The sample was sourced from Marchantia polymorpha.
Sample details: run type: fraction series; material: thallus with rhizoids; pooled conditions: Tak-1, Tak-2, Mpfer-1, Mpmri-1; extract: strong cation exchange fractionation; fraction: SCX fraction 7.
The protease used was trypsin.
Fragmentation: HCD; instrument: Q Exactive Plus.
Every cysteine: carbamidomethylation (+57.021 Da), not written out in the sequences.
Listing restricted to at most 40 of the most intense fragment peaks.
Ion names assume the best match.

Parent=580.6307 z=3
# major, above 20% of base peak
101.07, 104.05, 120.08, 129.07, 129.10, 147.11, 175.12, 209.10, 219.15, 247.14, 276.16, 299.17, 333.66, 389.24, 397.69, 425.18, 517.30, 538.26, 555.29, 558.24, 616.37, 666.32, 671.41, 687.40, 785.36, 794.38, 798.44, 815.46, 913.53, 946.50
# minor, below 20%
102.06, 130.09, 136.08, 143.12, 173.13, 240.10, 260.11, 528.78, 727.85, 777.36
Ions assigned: 147.11 -> y1 +K, 276.16 -> y2 +E, 389.24 -> y3 +I, 517.30 -> y4 +Q, 616.37 -> y5 +V, 687.40 -> y6 +A, 815.46 -> y7 +Q, 946.50 -> y8 +M, 209.10 -> b2 +AH, 425.18 -> b4 +TD, 538.26 -> b5 +L, 666.32 -> b6 +Q, 333.66 -> b6(2+), 794.38 -> b7 +Q, 397.69 -> b7(2+), 129.10 -> y1-H2O, 130.09 -> y1-NH3, 798.44 -> y7-NH3, 528.78 -> y9-H2O(2+), 260.11 -> internal QM, 299.17 -> internal QAV, 101.07 -> imm Q, 102.06 -> imm E, 104.05 -> imm M
Best candidate: AHTDLQQMQAVQIEK
Assignment confidence: 99%
Alternative assignments: nothing close
Mods: none
Molecular formula: C73H122N22O25S
Error: +1.8 ppm
Explained intensity: 72%
Order taken from the database: A1-H2, T3-D4